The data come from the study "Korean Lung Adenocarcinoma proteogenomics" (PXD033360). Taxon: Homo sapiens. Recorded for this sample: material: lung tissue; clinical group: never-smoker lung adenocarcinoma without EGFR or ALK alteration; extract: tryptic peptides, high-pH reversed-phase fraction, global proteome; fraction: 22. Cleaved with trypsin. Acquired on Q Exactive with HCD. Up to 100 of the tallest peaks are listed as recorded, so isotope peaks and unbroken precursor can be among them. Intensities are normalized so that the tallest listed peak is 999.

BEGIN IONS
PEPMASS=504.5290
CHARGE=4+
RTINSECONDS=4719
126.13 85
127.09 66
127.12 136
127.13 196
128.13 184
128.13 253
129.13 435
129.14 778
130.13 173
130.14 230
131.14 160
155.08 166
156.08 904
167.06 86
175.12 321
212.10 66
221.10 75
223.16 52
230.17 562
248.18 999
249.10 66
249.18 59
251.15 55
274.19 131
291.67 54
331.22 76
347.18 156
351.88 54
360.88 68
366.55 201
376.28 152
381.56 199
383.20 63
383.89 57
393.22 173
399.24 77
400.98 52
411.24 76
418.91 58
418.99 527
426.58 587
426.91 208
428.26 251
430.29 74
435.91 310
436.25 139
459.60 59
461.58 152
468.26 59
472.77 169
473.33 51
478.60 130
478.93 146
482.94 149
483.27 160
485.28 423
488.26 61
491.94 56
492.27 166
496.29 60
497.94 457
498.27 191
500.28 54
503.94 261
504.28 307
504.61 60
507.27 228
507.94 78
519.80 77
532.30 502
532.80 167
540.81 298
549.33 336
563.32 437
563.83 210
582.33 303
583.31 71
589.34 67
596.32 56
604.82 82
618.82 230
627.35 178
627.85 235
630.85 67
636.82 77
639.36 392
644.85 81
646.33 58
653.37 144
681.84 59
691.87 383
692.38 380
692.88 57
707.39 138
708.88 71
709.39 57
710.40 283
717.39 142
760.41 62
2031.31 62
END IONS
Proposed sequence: [TMT6plex]-SERPRAPGPQAGPGPGVR
Confidence: good
Mods: a TMT 6/10/11-plex tag on the N-terminus | Intensity explained: 44% | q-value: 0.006 | Taxon: Homo sapiens | Measured neutral mass: 2014.087 Da | Order not shown by the fragments: S1-R3, P4-G8, P15-G16
Marked peaks: 126.13 [reporter], 127.12 [reporter], 127.13 [reporter], 128.13 [reporter], 128.13 [reporter], 129.13 [reporter], 129.14 [reporter], 130.13 [reporter], 130.14 [reporter], 131.14 [reporter], 175.12 [y1], 212.10 [internal GPG], 230.17 [whole tag], 274.19 [y2], 291.67 [y6^2+], 360.88 [b8^3+], 383.20 [internal ERP], 393.22 [b9^3+], 411.24 [y4-17], 428.26 [y4], 435.91 [b10^3+], 436.25 [b10^3+ iso1], 459.60 [b11^3+], 468.26 [y10^2+], 478.60 [b12^3+], 478.93 [b12^3+ iso1], 485.28 [y5], 488.26 [y11-17^2+], 500.28 [precursor-17^4+], 532.30 [b8-17^2+], 532.80 [b8-17^2+ iso1], 540.81 [b8^2+], 582.33 [y6], 589.34 [b9^2+], 639.36 [y7], 644.85 [b10-17^2+], 653.37 [b10^2+], 707.39 [y15^2+], 708.88 [b12-17^2+], 709.39 [b12-17^2+ iso1], 710.40 [y8], 717.39 [b12^2+]